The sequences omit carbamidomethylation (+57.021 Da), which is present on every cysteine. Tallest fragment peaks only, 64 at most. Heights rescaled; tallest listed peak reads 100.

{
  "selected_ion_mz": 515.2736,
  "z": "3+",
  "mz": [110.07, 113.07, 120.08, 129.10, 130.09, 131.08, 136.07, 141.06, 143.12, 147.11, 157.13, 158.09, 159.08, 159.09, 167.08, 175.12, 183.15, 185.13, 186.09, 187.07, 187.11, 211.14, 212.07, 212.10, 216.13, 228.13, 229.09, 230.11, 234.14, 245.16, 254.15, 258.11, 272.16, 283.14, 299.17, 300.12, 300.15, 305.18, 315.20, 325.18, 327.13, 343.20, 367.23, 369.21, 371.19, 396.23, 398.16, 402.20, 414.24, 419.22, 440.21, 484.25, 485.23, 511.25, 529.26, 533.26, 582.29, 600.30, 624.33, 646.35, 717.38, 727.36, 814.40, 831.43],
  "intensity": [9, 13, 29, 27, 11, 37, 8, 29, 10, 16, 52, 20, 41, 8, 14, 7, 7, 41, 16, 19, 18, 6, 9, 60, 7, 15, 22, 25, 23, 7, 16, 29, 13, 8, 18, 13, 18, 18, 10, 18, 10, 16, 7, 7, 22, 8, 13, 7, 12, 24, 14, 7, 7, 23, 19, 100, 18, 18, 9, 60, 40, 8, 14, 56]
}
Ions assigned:
ion	m/z
y(1)-H2O	129.10
y(1)-NH3	130.09
a(2)	131.08
b(2)-H2O	141.06
y(1)	147.11
internal-AL-CO	157.13
internal-NA-CO	158.09
b(2)	159.08
internal-AL	185.13
internal-NA	186.09
internal-AD	187.07
b(3)-H2O	212.10
y(2)-H2O	216.13
internal-LN	228.13
internal-NN	229.09
b(3)	230.11
y(2)	234.14
internal-SAL-H2O	254.15
internal-ADA	258.11
internal-SAL	272.16
internal-ALN	299.17
internal-LAD	300.15
y(3)	305.18
a(4)	315.20
b(4)-H2O	325.18
b(4)	343.20
internal-ALAD	371.19
b(5)-H2O	396.23
y(4)-NH3	402.20
b(5)	414.24
y(4)	419.22
b(6)-H2O	511.25
b(6)	529.26
y(5)	533.26
b(7)-H2O	582.29
b(7)	600.30
y(6)	646.35
y(7)	717.38
y(8)-NH3	814.40
y(8)	831.43
Peptide call: ASALADALNAINNASK 99%
PTMs: none
Chemical formula: C64H110N20O24
Error: -0.8 ppm
Intensity explained: 80%
Bonds covered: 14 of 15
Protein match: Ribosomal 40S subunit protein S22A (DASC09_018380, A0AAV5QK37)
Residues whose order the peaks leave open: A1-S2

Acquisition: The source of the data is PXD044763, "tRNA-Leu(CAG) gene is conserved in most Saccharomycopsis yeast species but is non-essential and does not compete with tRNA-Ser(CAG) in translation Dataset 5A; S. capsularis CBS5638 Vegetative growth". Sample origin: Saccharomycopsis capsularis. Sample conditions: strain: CBS5638; material: cells; time: 3 days (vegetative growth); medium: YPD agar. The protease here was trypsin. The instrument used was Q Exactive. Fragment peaks have been charge-reduced to 1+ wherever their charge could be determined.